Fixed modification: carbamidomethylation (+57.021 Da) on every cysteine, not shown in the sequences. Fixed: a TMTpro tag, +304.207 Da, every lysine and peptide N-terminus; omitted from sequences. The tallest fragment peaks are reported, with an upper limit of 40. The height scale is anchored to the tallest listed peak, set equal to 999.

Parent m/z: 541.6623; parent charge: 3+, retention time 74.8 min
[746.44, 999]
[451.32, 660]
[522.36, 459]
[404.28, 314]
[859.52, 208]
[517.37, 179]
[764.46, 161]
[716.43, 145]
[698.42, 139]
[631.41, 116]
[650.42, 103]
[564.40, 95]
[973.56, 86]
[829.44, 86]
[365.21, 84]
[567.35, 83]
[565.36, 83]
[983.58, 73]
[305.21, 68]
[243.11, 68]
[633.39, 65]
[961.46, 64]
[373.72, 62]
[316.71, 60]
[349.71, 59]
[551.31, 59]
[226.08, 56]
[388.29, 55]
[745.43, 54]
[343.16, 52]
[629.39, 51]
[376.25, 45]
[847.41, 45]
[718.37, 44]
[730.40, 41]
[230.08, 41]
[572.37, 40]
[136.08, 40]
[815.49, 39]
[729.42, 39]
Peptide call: VLNDINQAK, probability 0.99
Modifications: only the fixed ones; Molecular formula: C59[13C]14H125N15[15N]4O21; Precursor error: +0.1 ppm; Cleavages seen: 8 of 8; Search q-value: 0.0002; Protein: Peroxisomal carnitine O-octanoyltransferase (CROT, Q9UKG9); Species: Homo sapiens; Observed mass: 1621.965 Da; Order taken from the database: none
Fragment annotation: 746.44 = b4, 451.32 = y1, 522.36 = y2, 404.28 = b1, 859.52 = b5, 517.37 = b2, 764.46 = y4, 631.41 = b3, 650.42 = y3, 973.56 = b6, 305.21 = intact tag, 243.11 = internal-NQ, 633.39 = y3-NH3, 343.16 = internal-LND, 230.08 = internal-ND, 729.42 = b4-NH3

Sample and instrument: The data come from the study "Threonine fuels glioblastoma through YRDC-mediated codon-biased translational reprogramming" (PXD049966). The origin of the sample is Homo sapiens. Experimental condition: strain: GSC456; material: glioblastoma stem cells; health: glioblastoma; fraction: 04. enzyme=trypsin. Instrument: Orbitrap Fusion Lumos, HCD.